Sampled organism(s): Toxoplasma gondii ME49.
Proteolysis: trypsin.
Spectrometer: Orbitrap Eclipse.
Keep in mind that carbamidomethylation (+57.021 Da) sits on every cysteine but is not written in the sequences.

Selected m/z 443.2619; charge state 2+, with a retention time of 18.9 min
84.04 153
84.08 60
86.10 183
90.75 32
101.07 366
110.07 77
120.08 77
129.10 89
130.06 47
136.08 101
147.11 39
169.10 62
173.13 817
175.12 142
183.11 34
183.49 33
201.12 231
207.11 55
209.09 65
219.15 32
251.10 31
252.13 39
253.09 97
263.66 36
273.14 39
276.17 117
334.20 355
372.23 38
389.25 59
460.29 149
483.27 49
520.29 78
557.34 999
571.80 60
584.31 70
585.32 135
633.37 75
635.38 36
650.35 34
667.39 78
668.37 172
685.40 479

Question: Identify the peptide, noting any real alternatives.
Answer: TVQPALTR
How sure: very strong

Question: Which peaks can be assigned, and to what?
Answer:
84.04 → imm Q-17
86.10 → imm L/I
101.07 → imm Q
169.10 → int. PA
173.13 → a_2
175.12 → y_1
183.11 → b_2-18
201.12 → b_2
276.17 → y_2
334.20 → y_6-18^2+
372.23 → y_3-17
389.25 → y_3
460.29 → y_4
557.34 → y_5
667.39 → y_6-18
668.37 → y_6-17
685.40 → y_6

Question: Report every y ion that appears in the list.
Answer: y1, y2, y3, y4, y5 and y6.

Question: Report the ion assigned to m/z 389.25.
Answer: The m/z 389.25 peak is y_3, meaning the last 3 residues (LTR), charge 1+.

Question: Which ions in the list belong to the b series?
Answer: b2.

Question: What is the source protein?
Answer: Myb family DNA-binding domain-containing protein (TGME49_213890, S8F930), residues 342 to 349.